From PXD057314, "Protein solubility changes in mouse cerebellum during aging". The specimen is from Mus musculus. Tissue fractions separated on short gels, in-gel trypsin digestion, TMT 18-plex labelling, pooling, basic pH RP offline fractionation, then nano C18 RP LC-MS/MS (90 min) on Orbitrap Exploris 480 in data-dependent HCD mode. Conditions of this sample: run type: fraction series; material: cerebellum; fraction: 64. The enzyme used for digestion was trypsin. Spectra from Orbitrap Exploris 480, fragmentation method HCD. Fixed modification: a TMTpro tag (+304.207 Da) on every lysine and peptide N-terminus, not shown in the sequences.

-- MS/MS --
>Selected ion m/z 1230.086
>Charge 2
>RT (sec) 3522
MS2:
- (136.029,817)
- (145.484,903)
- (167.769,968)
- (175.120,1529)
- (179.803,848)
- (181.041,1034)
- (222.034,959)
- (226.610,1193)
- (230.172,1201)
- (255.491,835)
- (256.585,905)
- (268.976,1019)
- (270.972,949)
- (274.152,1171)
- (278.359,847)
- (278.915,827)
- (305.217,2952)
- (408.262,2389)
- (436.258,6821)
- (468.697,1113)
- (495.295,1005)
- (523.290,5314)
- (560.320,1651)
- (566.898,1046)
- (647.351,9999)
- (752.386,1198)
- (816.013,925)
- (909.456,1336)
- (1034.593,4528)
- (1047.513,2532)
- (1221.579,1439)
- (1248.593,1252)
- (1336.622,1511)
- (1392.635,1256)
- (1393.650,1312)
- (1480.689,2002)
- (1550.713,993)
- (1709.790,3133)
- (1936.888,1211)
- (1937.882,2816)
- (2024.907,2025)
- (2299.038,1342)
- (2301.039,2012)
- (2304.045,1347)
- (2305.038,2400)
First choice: MSPMGTASGSNSPTSDSASVQR
Reliability: strong
PTMs: only the fixed ones
Elemental formula: C91[13C]7H164N28[15N]2O39S2
Calculated mass: 2458.1389 Da
Backbone bonds with an ion: 9 of 21
Protein match: AN1-type zinc finger protein 5 (Zfand5, O88878)
Species: Mus musculus
Assigned peaks:
| m/z | ion |
|---|---|
| 175.120 | y1 |
| 305.217 | cleaved tag |
| 408.262 | a1 |
| 436.258 | b1 |
| 495.295 | a2 |
| 523.290 | b2 |
| 560.320 | y5 |
| 647.351 | y6 |
| 909.456 | b6 |
| 1047.513 | y10 |
| 1221.579 | prec-NH3^2+ |
| 1248.593 | y12 |
| 1392.635 | y14 |
| 1393.650 | y14 iso1 |
| 1550.713 | y16 |
| 1936.888 | y20 |